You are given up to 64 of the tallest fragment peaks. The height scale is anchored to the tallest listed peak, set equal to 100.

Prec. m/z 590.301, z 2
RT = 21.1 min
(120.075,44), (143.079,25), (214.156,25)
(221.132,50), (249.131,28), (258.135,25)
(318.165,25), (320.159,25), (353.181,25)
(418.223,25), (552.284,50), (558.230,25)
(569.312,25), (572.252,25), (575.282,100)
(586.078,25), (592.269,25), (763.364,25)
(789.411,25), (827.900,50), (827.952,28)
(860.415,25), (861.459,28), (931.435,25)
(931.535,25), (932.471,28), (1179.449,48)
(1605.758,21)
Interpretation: TFAATLPSESR
Confidence in the match: 90%
Modified residues: none
Matched intensity: 31%
Order taken from the database: T1-F2, A4-L6, P7-S8, E9-R11
Assigned peaks: 575.28 (y5); 221.13 (a2); 249.13 (b2); 558.23 (y5-NH3); 320.16 (b3); 789.41 (b8); 860.42 (y8)

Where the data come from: The analysed material came from Opisthorchis viverrini. Sample details: material: 120k extracellular vesicles from adult worm excretory/secretory products; medium: RPMI 1640 with 1% glucose; extract: intravesicular cargo proteins (sonication release); fraction: gel slice 3. The peptides result from digestion with trypsin. Acquired on TripleTOF 6600.